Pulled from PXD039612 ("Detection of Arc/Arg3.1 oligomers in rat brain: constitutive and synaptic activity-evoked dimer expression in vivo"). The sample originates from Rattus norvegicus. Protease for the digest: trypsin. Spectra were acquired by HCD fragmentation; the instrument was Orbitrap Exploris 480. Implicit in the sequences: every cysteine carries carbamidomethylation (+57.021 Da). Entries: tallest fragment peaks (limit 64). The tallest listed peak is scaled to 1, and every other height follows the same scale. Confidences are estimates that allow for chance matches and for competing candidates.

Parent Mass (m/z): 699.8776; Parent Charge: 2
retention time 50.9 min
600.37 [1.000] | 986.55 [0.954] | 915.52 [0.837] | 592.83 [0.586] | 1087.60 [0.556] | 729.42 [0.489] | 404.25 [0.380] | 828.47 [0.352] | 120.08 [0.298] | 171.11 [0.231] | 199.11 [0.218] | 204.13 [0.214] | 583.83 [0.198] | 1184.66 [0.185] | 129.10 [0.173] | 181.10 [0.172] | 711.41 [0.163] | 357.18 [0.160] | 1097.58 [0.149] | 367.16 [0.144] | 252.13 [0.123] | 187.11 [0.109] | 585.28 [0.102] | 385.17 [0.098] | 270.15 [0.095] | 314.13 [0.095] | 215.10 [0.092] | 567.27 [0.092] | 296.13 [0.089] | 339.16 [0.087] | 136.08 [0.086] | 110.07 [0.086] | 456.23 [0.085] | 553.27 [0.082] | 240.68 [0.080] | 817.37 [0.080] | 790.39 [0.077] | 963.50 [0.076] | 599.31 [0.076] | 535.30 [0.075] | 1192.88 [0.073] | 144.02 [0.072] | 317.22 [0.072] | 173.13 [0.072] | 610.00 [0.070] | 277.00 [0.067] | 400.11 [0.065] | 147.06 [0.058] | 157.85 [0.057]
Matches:
1) VDPTASVEPVSLGK (99%)
PTMs: none
Chemical formula: C61H103N15O22
Share of listed intensity explained: 79%
Cleavages seen: 10 of 13
Protein's organism: Rattus norvegicus
Observed mass: 1397.741 Da
Identified fragments: 600.37 (y6); 986.55 (y10); 915.52 (y9); 592.83 (y12++); 1087.60 (y11); 729.42 (y7); 404.25 (y4); 828.47 (y8); 171.11 (int(LG)); 199.11 (int(PT)); 204.13 (y2); 583.83 (y12-H2O++); 1184.66 (y12); 129.10 (y1-H2O); 181.10 (int(PT-H2O)); 711.41 (y7-H2O); 357.18 (int(PTAS)); 252.13 (int(PTA-H2O)); 187.11 (a2); 385.17 (int(DPTA)); 270.15 (int(PTA)); 314.13 (int(DPT)); 215.10 (b2); 296.13 (int(DPT-H2O)); 553.27 (b6-H2O); 535.30 (y11-H2O++); 317.22 (y3)